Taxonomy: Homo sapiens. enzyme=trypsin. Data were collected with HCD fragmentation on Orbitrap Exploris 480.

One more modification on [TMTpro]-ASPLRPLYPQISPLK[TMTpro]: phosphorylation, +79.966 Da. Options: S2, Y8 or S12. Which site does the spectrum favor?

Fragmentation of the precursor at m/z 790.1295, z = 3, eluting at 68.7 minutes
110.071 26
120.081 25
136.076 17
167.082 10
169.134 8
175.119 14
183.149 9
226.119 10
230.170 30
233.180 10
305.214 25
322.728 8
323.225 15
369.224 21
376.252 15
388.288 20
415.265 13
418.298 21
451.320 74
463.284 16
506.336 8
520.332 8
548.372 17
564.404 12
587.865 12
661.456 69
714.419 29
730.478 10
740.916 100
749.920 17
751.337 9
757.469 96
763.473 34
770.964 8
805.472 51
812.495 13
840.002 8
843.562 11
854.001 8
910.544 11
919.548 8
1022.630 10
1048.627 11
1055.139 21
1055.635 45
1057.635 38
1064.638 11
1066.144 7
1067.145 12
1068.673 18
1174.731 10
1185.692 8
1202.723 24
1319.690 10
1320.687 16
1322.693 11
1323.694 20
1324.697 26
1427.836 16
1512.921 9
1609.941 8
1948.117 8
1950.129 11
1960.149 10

b10++ at 714.419, b8 at 1202.723 and b10 at 1427.836 can be explained by S12 but not by Y8. The observation of b2 at 463.284, b10++ at 714.419 and b8 at 1202.723 is consistent with S12 and inconsistent with S2. The peptide is [TMTpro]-ASPLRPLYPQIS[Phospho]PLK[TMTpro], with the modification on S12.

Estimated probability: 0.99
Explained peaks: {"y1": 451.320, "y2": 564.404, "y3": 661.456, "b1": 376.252, "b2": 463.284, "b5++": 415.265, "b7++": 520.332, "b8": 1202.723, "b10": 1427.836, "b10++": 714.419, "b11++": 770.964, "y4-H3PO4": 730.478, "y5-H3PO4": 843.562, "y7-H3PO4": 1068.673, "b5-NH3": 812.495, "b7-NH3": 1022.630, "b8-NH3": 1185.692, "b12-H3PO4": 1609.941, "b12-H3PO4++": 805.472, "b13-H3PO4++": 854.001, "b14-H3PO4++": 910.544, "a8": 1174.731, "precursor-H3PO4+++": 757.469, "internal-PQ": 226.119, "Imm-Y": 136.076, "whole tag": 305.214}